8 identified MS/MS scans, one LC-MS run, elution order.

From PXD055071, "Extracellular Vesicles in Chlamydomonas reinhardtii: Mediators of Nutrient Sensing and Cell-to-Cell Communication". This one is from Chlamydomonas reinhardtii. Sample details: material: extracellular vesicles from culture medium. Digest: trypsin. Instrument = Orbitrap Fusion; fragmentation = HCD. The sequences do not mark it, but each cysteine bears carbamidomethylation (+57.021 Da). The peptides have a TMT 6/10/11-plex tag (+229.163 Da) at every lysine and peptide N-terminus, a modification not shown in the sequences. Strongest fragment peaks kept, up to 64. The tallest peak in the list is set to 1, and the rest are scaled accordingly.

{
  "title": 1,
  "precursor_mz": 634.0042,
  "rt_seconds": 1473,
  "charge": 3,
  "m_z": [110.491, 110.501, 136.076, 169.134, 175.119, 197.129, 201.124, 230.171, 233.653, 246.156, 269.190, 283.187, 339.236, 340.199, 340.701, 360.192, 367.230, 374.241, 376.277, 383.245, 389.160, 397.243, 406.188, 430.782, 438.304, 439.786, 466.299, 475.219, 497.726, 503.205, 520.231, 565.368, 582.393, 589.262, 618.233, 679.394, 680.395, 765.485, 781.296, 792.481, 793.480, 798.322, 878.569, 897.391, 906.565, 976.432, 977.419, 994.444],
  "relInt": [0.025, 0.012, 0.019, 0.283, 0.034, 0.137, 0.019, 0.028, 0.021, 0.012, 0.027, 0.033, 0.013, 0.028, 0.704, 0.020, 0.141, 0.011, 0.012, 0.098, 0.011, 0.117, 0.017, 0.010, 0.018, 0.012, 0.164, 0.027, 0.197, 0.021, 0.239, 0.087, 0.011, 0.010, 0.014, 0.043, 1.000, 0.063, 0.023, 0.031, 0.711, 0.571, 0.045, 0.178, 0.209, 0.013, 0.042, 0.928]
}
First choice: HVVDLIPVYDNCAR
How sure: 0.99
Peak annotations: b4 680.395 | y8 994.444 | b5 793.480 | b4++ 340.701 | y6 798.322 | internal PV-CO 169.134 | y4 520.231 | b6 906.565 | y8++ 497.726 | y7 897.391 | b2 466.299 | b1 367.230 | internal PV 197.129 | b5++ 397.243 | b3 565.368 | a5 765.485 | a6 878.569 | y8-NH3 977.419 | y1 175.119 | b3++ 283.187 | intact tag 230.171 | internal PVYD 475.219 | y6-NH3 781.296 | b2++ 233.653 | y4-NH3 503.205 | internal PVY 360.192 | immonium Y 136.076 | a2 438.304 | y3 406.188 | y5-NH3 618.233 | a1 339.236 | y8-H2O 976.432 | y2 246.156 | y3-NH3 389.160 | internal PVYDN 589.262

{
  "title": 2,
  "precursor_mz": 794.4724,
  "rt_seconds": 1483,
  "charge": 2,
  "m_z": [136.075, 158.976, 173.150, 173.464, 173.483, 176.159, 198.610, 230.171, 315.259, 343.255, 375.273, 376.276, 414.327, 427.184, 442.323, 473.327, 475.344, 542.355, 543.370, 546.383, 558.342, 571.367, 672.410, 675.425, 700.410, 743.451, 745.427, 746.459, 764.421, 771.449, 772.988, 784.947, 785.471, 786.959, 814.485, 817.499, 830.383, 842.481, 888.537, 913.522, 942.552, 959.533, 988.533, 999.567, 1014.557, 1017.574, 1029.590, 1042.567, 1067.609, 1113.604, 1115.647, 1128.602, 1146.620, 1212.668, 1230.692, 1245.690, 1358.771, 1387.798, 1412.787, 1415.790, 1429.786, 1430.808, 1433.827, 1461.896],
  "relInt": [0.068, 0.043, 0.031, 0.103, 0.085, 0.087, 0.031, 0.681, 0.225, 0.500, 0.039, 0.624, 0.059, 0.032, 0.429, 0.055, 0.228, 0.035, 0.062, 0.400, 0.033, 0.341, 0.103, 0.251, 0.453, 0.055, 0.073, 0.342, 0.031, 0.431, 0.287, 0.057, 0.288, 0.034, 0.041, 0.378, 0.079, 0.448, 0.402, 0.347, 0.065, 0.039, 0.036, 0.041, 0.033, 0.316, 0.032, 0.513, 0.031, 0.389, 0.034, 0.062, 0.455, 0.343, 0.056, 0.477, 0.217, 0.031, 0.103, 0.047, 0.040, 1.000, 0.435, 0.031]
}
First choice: LVEEAAAEAVK
How sure: 0.99
Peak annotations: intact tag 230.171 | y1 376.276 | b8 1042.567 | b1 343.255 | y10 1245.690 | y9 1146.620 | b4 700.410 | b6 842.481 | b5 771.449 | b2 442.323 | y7 888.537 | y3 546.383 | b9 1113.604 | y6 817.499 | b7 913.522 | b10 1212.668 | y5 746.459 | b3 571.367 | y8 1017.574 | p-H2O++ 785.471 | y4 675.425 | y2 475.344 | a1 315.259 | a4 672.410 | y9-H2O 1128.602 | a3 543.370 | a2 414.327 | a5 743.451 | a6 814.485 | y8-H2O 999.567

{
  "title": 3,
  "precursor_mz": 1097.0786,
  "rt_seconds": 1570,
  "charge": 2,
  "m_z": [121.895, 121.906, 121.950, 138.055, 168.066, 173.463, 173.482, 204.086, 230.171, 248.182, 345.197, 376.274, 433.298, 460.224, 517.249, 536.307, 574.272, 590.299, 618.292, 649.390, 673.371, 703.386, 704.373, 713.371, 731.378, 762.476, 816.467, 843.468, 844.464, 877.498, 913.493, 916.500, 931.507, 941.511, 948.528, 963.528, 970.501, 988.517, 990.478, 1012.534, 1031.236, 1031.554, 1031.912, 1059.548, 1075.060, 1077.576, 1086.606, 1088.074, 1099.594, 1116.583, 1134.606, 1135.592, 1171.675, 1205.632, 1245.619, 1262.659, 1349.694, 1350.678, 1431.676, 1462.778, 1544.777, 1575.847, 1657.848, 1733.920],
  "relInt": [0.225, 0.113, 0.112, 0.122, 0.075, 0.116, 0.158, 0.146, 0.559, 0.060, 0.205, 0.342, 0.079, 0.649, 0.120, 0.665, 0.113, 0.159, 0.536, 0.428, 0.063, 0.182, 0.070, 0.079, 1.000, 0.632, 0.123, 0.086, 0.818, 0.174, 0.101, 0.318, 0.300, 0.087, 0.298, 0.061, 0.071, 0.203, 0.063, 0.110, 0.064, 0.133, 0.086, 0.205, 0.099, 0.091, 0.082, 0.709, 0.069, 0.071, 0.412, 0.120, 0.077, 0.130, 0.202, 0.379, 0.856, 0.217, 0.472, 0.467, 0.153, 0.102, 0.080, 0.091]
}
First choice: DDGTIISGAGEADIICK
How sure: 0.99
Peak annotations: b5 731.378 | y11 1349.694 | b6 844.464 | p-H2O++ 1088.074 | y2 536.307 | b2 460.224 | y4 762.476 | intact tag 230.171 | b4 618.292 | b13 1431.676 | y12 1462.778 | y3 649.390 | y8 1134.606 | y10 1262.659 | y1 376.274 | b7 931.507 | y6 948.528 | b1 345.197 | b9 1059.548 | b8 988.517 | b11 1245.619 | a5 703.386 | y5 877.498 | a4 590.299 | b14 1544.777 | a9 1031.554 | y9 1205.632 | a6 816.467 | b3 517.249 | y13 1575.847 | b7-H2O 913.493 | y15 1733.920 | y7 1077.576 | b15 1657.848 | b5-H2O 713.371 | b8-H2O 970.501 | b10 1116.583

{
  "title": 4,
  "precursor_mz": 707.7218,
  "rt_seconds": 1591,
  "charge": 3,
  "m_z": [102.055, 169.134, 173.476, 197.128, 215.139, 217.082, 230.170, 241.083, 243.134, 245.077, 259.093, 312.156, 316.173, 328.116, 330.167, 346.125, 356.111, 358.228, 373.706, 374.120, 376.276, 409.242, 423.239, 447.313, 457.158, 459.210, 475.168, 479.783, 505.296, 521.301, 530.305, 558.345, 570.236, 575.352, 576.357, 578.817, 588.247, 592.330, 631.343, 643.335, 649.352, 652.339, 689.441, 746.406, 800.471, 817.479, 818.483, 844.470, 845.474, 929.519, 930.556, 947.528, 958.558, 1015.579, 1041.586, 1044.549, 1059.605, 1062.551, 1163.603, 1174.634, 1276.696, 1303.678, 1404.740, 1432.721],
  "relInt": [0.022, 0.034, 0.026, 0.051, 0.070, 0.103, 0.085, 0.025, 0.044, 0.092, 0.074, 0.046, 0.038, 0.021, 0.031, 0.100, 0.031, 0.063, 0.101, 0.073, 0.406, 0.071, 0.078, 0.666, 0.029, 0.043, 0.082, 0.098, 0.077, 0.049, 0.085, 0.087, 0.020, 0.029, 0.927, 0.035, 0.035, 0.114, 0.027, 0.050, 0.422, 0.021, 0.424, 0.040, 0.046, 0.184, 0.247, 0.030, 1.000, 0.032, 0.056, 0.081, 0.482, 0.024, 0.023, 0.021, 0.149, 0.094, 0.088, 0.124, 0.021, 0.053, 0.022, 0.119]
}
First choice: QFSGPVLTDEEIEAK
How sure: 0.99
Peak annotations: b6 845.474 | y3 576.357 | y2 447.313 | b7 958.558 | y4 689.441 | b4 649.352 | y1 376.276 | y5 818.483 | a6 817.479 | b8 1059.605 | b9 1174.634 | b11 1432.721 | b3 592.330 | internal TD 217.082 | internal TDE 346.125 | y7 1062.551 | internal DE 245.077 | y8 1163.603 | y3-H2O 558.345 | intact tag 230.170 | internal TDEE 475.168 | y6 947.528 | b2 505.296 | internal EE 259.093 | internal DEE 374.120 | internal LT 215.139 | b1 358.228 | b10 1303.678 | internal PV 197.128 | y5-H2O 800.471 | internal LTD-H2O 312.156 | internal EI 243.134 | internal LTDE 459.210 | b5 746.406 | internal PV-CO 169.134 | y6-H2O 929.519 | internal LTD 330.167 | internal DEE-H2O 356.111 | b4-H2O 631.343 | internal EE-H2O 241.083 | b8-H2O 1041.586 | immonium E 102.055 | y7-H2O 1044.549 | internal TDE-H2O 328.116 | y9 1276.696

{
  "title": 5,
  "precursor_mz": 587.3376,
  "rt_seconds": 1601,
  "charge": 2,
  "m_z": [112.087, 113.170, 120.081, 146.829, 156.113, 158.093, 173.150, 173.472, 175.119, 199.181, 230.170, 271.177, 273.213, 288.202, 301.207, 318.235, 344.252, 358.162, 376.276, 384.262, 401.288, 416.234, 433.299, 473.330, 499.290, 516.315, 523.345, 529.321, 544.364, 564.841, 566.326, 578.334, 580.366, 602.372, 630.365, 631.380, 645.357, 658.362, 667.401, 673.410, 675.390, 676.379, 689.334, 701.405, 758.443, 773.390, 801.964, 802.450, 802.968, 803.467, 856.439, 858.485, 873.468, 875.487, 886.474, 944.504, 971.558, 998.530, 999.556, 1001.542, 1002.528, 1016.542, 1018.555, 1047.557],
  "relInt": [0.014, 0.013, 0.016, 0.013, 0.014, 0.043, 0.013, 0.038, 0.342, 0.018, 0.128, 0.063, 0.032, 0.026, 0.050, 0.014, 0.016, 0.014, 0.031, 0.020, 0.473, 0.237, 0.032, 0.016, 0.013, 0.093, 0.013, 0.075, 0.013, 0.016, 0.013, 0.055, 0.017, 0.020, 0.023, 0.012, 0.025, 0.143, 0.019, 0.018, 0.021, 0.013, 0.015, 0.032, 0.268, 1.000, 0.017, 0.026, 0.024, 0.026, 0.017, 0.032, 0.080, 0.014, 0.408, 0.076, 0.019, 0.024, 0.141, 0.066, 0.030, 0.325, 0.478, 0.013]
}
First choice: ADLEDLIR
How sure: 0.99
Peak annotations: b5 773.390 | y3 401.288 | b6 886.474 | y1 175.119 | y6 758.443 | b2 416.234 | b4 658.362 | b7 999.556 | intact tag 230.170 | y4 516.315 | y7 873.468 | b3 529.321 | y2-NH3 271.177 | p-H2O++ 578.334 | b1 301.207 | y1-NH3 158.093 | a1 273.213 | y2 288.202 | y5 645.357 | a4 630.365 | y3-NH3 384.262 | a7 971.558 | y7-NH3 856.439 | immonium R-NH3 112.087 | internal DLE 358.162 | y4-NH3 499.290

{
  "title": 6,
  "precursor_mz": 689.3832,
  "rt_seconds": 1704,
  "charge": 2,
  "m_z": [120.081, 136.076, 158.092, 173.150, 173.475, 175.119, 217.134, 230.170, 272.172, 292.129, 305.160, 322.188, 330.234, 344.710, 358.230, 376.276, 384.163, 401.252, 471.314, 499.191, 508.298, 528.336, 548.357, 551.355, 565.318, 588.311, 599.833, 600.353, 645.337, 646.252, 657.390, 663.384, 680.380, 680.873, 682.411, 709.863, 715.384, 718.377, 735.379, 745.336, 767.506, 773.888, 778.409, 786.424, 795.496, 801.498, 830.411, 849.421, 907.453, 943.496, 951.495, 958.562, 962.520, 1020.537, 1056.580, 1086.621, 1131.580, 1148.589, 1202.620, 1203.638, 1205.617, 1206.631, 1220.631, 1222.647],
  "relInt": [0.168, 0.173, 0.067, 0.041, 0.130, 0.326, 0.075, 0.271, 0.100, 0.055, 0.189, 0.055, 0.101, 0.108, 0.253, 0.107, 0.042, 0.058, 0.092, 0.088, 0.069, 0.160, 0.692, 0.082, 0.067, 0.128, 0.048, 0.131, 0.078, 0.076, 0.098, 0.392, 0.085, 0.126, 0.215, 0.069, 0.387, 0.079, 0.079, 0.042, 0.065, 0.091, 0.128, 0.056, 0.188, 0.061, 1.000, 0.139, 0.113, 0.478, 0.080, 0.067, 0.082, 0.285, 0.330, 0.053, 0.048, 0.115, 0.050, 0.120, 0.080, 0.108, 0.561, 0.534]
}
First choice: QLEDDLLFR
How sure: 0.99
Peak annotations: b5 830.411 | y4 548.357 | b6 943.496 | y5 663.384 | b4 715.384 | b7 1056.580 | y1 175.119 | y8 1020.537 | intact tag 230.170 | b1 358.230 | y2-NH3 305.160 | immonium F 120.081 | b3 600.353 | y6 778.409 | p-NH3++ 680.873 | b8 1203.638 | y7 907.453 | a1 330.234 | b2 471.314 | p-H2O++ 680.380 | y1-NH3 158.092 | y2 322.188

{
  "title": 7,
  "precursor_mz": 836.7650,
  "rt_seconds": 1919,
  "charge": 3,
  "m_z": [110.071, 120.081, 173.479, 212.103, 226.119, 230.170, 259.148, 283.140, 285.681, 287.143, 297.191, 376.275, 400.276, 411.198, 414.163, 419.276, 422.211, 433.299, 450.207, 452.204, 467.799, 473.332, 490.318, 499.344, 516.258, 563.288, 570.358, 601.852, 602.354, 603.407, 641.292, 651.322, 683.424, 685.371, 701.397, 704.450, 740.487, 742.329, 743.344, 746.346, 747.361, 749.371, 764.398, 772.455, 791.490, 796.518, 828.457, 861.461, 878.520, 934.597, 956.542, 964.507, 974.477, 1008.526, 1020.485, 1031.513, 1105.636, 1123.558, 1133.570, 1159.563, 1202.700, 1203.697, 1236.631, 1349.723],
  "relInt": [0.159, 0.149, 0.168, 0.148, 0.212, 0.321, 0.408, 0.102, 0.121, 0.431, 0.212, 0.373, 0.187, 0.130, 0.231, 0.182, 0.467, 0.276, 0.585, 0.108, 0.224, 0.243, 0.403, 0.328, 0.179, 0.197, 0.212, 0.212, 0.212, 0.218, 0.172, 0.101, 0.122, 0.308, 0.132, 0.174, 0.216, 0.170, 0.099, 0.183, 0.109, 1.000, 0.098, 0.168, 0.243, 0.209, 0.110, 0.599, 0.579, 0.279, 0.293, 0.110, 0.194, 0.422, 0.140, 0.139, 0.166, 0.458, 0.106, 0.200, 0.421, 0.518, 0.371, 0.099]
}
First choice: GLM(+15.99)SDPQGQIIDFPIQSNFR
How sure: 0.99
Peak annotations: b5 749.371 | y7 861.461 | y9 1123.558 | y8 1008.526 | y10 1236.631 | intact tag 230.170 | b5-CH4SO 685.371 | b9 1159.563 | b7 974.477 | b2 400.276 | immonium F 120.081 | b8 1031.513 | internal PQGQ 411.198 | internal PQG 283.140 | y5 651.322 | y11 1349.723 | y6 764.398

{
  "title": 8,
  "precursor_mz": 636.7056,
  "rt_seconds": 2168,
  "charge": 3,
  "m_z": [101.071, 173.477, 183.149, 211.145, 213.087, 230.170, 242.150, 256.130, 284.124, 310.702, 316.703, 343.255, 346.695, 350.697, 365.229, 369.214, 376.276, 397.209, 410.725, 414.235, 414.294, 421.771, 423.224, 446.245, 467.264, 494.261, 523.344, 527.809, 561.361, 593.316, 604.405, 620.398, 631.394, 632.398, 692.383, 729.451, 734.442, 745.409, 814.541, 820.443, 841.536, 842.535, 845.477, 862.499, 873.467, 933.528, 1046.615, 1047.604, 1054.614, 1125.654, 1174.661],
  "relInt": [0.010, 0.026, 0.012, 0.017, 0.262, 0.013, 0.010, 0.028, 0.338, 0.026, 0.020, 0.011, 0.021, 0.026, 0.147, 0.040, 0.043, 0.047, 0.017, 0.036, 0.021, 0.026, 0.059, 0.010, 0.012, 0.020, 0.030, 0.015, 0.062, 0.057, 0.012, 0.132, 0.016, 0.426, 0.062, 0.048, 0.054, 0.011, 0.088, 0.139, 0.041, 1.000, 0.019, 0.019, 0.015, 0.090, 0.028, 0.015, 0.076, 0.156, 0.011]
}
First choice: TDFVQLLQNPFK
How sure: 0.99
Peak annotations: b5 820.443 | y3 620.398 | b6 933.528 | b4 692.383 | b3 593.316 | y4 734.442 | y1 376.276 | y2 523.344 | b7 1046.615 | y3++ 310.702 | y5 862.499 | y5-NH3 845.477 | intact tag 230.170 | b8 1174.661 | b2 446.245 | immonium Q 101.071